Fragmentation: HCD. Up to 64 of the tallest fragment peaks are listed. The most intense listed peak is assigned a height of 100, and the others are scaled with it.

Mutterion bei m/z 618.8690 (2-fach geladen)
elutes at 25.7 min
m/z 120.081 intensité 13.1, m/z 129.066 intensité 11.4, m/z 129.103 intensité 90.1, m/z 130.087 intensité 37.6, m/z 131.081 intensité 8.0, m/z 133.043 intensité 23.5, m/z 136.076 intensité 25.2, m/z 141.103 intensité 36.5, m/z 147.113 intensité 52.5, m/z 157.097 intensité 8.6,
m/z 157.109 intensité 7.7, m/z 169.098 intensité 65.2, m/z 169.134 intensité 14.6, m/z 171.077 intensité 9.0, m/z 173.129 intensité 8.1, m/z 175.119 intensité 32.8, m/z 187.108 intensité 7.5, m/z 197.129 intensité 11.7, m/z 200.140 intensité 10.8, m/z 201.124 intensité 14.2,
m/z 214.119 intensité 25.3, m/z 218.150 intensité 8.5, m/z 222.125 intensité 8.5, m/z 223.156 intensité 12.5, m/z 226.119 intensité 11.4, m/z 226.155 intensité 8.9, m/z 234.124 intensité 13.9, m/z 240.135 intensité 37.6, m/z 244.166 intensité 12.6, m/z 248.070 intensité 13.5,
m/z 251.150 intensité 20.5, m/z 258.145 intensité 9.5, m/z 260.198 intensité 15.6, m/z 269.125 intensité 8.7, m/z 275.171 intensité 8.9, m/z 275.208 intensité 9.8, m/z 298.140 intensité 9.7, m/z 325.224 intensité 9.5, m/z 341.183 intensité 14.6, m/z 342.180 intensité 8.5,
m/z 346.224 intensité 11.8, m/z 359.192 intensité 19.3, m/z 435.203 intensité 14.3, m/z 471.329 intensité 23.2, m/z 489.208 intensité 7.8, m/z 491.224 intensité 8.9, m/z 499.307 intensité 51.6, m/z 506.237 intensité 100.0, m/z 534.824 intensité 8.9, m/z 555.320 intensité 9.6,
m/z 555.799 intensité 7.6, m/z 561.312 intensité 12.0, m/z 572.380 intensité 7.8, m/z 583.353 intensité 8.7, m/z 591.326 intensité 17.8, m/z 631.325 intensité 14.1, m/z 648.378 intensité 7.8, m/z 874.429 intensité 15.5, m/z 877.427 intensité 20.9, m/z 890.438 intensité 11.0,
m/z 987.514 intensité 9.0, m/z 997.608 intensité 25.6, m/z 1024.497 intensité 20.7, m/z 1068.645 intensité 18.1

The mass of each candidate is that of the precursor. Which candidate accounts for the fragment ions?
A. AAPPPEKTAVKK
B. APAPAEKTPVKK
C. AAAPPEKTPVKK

B, i.e. APAPAEKTPVKK.

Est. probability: 0.99
Assignments:
mz,ion
129.10,y1-18
169.10,b2
147.11,y1
499.31,y9(2+)
130.09,y1-17
240.14,b3
141.10,a2
997.61,y9
471.33,y4
359.19,internal-EKT
1068.65,y10
341.18,internal-EKT-18
275.21,y2
298.14,internal-PAE
325.22,internal-PVK
534.82,y10(2+)
583.35,y11(2+)
222.13,b3-18
572.38,y5